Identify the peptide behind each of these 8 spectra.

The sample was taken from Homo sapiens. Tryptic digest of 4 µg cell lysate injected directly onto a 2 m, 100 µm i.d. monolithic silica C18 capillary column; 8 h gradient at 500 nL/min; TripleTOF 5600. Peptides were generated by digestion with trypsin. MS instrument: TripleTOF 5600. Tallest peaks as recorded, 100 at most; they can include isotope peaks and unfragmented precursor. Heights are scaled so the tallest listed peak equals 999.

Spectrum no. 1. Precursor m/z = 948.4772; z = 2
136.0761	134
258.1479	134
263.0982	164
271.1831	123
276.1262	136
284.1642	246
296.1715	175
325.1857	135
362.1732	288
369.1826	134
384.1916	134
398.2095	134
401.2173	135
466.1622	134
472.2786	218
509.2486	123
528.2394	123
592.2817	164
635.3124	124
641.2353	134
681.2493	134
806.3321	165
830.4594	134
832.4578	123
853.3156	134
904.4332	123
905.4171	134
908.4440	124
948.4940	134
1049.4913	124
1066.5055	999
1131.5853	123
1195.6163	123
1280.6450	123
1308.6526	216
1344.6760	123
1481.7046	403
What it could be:
1) FDVILLEPPLEEYYR [probable, 90%]
Monoisotopic mass: 1894.9717 Da | Bonds covered: 4 of 14 | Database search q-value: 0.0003
Peak annotations:
136.0761	imm(Y)
263.0982	b(2)
362.1732	b(3)
830.4594	b(7)
1049.4913	y(8)-NH3
1066.5055	y(8)
1308.6526	y(10)

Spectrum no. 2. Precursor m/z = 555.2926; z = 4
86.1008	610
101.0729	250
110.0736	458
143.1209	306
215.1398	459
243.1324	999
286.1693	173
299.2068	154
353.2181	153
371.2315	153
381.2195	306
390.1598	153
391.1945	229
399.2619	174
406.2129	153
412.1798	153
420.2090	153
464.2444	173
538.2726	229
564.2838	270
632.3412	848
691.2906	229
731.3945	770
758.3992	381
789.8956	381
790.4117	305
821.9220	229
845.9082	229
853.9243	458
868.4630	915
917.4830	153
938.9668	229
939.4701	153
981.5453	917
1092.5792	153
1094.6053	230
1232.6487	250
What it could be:
1) LEVGIQAM[Oxidation]EHLIHVLQTDR [probable, 90%]
Monoisotopic mass: 2217.1576 Da | Bonds covered: 10 of 18 | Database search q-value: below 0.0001
Peak annotations:
110.0736	imm(H)
215.1398	a(2)
243.1324	b(2)
381.2195	b(4)-H2O
391.1945	y(3)
632.3412	y(5)
731.3945	y(6)
789.8956	y(13)^2+
853.9243	y(14)^2+
868.4630	y(7)
938.9668	y(16)^2+
939.4701	y(16)^2+ isotope
981.5453	y(8)
1094.6053	y(9)

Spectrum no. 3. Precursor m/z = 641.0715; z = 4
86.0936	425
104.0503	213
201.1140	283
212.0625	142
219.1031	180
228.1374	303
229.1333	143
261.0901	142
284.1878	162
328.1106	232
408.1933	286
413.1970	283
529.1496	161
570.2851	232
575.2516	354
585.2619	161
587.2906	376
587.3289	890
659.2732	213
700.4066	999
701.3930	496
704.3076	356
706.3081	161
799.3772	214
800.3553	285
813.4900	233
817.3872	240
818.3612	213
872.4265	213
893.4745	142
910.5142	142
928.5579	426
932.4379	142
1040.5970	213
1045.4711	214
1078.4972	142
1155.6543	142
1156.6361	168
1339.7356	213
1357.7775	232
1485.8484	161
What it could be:
1) TSGDTLELMEESLDINLLNNAIR [probable, 90%]
Monoisotopic mass: 2560.2690 Da | Bonds covered: 6 of 22 | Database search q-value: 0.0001
Peak annotations:
86.0936	imm(L/I)
104.0503	imm(M)
587.3289	y(5)
700.4066	y(6)
704.3076	b(7)
799.3772	b(8)-H2O
813.4900	y(7)
817.3872	b(8)
910.5142	y(8)-NH3
1155.6543	y(10)

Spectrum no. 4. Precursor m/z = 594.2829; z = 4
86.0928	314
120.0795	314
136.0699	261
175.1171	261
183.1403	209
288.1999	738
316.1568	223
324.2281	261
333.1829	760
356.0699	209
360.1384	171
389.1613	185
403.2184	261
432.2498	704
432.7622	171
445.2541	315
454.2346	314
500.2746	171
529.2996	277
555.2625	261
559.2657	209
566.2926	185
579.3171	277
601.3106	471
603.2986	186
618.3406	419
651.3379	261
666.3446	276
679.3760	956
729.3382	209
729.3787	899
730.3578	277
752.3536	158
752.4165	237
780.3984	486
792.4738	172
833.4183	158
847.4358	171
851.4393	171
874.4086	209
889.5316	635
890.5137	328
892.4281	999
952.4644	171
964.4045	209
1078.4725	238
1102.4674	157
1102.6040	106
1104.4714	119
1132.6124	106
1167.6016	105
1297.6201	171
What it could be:
1) LC[Carbamidomethyl]DFGVSGQLIDSMANSFVGTR [probable, 90%]
Monoisotopic mass: 2373.1093 Da | Bonds covered: 9 of 21 | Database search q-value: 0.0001
Peak annotations:
86.0928	imm(L/I)
120.0795	imm(F)
175.1171	y(1)
316.1568	y(3)-NH3
333.1829	y(3)
432.2498	y(4)
579.3171	y(5)
666.3446	y(6)
780.3984	y(7)
833.4183	y(8)-H2O
851.4393	y(8)
964.4045	b(9)
1297.6201	y(12)

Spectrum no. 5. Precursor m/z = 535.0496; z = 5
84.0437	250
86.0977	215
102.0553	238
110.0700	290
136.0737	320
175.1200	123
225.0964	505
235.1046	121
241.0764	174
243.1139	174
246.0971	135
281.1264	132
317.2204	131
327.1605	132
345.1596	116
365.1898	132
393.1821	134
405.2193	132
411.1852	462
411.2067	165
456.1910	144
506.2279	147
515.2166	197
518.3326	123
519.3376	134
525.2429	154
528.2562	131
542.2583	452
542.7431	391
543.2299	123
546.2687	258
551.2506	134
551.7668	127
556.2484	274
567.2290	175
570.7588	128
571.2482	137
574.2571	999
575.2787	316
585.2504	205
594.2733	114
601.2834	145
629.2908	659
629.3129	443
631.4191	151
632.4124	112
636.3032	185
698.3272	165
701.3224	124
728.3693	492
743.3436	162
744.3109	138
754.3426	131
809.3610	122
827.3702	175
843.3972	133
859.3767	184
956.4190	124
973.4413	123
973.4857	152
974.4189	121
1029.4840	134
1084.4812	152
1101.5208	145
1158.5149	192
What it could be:
1) HSSVYPTQEELEAVQNMVSHTER [confident, 99%]
Monoisotopic mass: 2670.2344 Da | Bonds covered: 12 of 22 | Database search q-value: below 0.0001
Peak annotations:
84.0437	imm(E-H2O)
86.0977	imm(L/I)
102.0553	imm(E)
110.0700	imm(H)
136.0737	imm(Y)
175.1200	y(1)
225.0964	b(2)
327.1605	b(6)-H2O^2+
345.1596	internal-NMV
393.1821	b(4)-H2O
411.2067	b(4)
506.2279	b(9)-H2O^2+
525.2429	y(4)-NH3
542.2583	y(4)
542.7431	y(9)-NH3^2+
546.2687	a(5)
551.2506	y(9)^2+
556.2484	b(5)-H2O
570.7588	b(10)-H2O^2+
571.2482	b(10)-NH3^2+
574.2571	b(5)
585.2504	internal-PTQEE
629.2908	y(5)
636.3032	b(11)^2+
728.3693	y(6)
754.3426	y(19)^3+
956.4190	y(8)-NH3
973.4413	y(8)
1029.4840	b(9)
1084.4812	y(9)-NH3
1101.5208	y(9)
1158.5149	b(10)

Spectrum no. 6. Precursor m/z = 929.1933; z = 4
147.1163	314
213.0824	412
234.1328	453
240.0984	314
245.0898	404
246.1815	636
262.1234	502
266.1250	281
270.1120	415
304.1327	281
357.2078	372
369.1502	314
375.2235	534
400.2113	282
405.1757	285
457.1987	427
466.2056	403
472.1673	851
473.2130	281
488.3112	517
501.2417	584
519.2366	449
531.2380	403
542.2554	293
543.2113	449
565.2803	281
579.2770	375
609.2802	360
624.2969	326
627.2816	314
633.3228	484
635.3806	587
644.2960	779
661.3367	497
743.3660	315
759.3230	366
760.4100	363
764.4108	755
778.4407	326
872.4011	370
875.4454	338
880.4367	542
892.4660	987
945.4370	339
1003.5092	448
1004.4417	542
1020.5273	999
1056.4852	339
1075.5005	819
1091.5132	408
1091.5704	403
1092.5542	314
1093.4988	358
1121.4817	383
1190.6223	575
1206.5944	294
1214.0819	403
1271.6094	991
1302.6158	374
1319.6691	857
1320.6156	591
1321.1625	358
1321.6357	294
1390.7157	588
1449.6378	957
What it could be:
1) NFTQGLVEDAPDGSDASQLLHQAEVAQQEFLEVK [probable, 90%]
Monoisotopic mass: 3712.7857 Da | Bonds covered: 16 of 33 | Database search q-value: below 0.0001
Peak annotations:
245.0898	b(2)-NH3
246.1815	y(2)
262.1234	b(2)
266.1250	internal-HQ
357.2078	y(3)-H2O
375.2235	y(3)
405.1757	internal-QEF
466.2056	internal-HQAE
472.1673	internal-PDGSD
473.2130	b(4)-H2O
488.3112	y(4)
635.3806	y(5)
644.2960	b(6)-NH3
661.3367	b(6)
743.3660	b(7)-NH3
760.4100	b(7)
764.4108	y(6)
872.4011	b(8)-NH3
875.4454	y(7)-NH3
880.4367	y(24)^3+
892.4660	y(7)
1003.5092	y(8)-NH3
1020.5273	y(8)
1075.5005	b(10)
1091.5704	y(9)
1190.6223	y(10)
1271.6094	y(23)^2+
1319.6691	y(11)
1390.7157	y(12)

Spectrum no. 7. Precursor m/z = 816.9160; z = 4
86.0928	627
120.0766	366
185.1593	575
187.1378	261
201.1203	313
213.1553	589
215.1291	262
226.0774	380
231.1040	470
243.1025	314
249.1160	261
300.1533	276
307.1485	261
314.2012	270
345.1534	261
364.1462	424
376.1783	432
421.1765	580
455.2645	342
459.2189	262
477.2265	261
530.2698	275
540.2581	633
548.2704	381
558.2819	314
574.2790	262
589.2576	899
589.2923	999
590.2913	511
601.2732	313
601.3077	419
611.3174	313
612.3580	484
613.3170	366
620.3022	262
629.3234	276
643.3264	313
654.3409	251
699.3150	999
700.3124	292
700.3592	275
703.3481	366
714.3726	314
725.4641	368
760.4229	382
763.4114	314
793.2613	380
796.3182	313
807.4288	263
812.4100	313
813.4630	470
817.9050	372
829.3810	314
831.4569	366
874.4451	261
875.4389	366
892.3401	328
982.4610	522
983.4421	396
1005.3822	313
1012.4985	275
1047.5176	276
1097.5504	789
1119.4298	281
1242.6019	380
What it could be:
1) VLTFDLAAPTVNQFLTQYFLHQQPANC[Carbamidomethyl]K [probable, 90%]
Monoisotopic mass: 3263.6438 Da | Bonds covered: 10 of 27 | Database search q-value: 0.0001
Peak annotations:
213.1553	b(2)
307.1485	y(2)
314.2012	b(3)
548.2704	y(9)^2+
558.2819	b(5)-H2O
703.3481	y(11)^2+
760.4229	b(7)
812.4100	precursor-H2O^4+
813.4630	b(8)-H2O
831.4569	b(8)
874.4451	y(14)^2+
982.4610	y(8)
1242.6019	y(10)

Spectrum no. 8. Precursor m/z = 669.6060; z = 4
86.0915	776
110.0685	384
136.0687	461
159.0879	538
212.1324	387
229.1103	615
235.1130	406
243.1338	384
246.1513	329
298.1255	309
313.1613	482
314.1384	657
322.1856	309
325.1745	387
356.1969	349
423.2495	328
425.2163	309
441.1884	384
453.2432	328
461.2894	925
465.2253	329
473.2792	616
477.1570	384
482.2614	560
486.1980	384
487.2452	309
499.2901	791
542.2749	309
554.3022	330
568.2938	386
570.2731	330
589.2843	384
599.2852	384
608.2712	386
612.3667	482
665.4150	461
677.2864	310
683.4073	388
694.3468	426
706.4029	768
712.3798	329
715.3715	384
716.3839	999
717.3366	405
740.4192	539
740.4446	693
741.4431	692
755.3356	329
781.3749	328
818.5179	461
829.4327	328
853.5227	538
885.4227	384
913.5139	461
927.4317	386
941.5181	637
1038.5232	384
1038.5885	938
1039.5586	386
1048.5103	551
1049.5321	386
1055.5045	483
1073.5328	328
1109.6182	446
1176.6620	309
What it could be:
1) LEQLDLGGNDLEVLPDTLGALPNLR [probable, 90%]
Monoisotopic mass: 2674.4178 Da | Bonds covered: 7 of 24 | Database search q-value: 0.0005
Peak annotations:
243.1338	b(2)
482.2614	y(4)-NH3
499.2901	y(4)
683.4073	y(6)
712.3798	b(6)
740.4446	y(7)
853.5227	y(8)
1055.5045	b(10)